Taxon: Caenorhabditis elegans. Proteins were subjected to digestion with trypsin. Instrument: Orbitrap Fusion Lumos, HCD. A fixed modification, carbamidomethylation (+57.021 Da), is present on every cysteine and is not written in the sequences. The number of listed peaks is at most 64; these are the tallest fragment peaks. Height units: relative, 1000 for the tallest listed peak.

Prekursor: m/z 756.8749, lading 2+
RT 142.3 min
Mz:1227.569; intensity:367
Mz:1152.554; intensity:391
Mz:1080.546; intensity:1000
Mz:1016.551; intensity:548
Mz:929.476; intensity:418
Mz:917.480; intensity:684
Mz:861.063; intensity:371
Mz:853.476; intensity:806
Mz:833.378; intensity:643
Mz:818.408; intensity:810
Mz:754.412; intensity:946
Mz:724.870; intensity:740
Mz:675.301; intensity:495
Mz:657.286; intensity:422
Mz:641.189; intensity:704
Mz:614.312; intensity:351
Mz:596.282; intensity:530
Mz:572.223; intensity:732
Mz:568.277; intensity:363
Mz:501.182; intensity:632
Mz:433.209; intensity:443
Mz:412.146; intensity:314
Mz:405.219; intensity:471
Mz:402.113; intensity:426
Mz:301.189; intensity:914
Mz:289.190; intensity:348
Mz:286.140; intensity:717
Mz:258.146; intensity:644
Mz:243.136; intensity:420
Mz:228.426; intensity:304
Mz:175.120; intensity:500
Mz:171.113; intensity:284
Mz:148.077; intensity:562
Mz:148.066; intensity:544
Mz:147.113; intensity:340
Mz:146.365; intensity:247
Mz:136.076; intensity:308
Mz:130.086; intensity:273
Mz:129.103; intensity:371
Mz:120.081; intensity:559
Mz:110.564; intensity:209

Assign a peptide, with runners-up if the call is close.
N(+0.98)GLFYVLEQM(+15.99)PGK
Posterior probability: 0.98
Runners-up: none

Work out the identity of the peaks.
1080.546 y9, 754.412 y7-CH4SO, 301.189 y3, 818.408 y7, 853.476 y8-CH4SO, 286.140 b3, 917.480 y8, 258.146 a3, 120.081 immonium F, 1016.551 y9-CH4SO, 596.282 b5, 405.219 a4, 433.209 b4, 129.103 y1-H2O, 568.277 a5, 614.312 y10++, 147.113 y1, 136.076 immonium Y, 130.086 y1-NH3

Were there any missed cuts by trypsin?
Zero.

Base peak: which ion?
The ion y9 accounts for m/z 1080.546: the last 9 residues (YVLEQMPGK), charge 1+.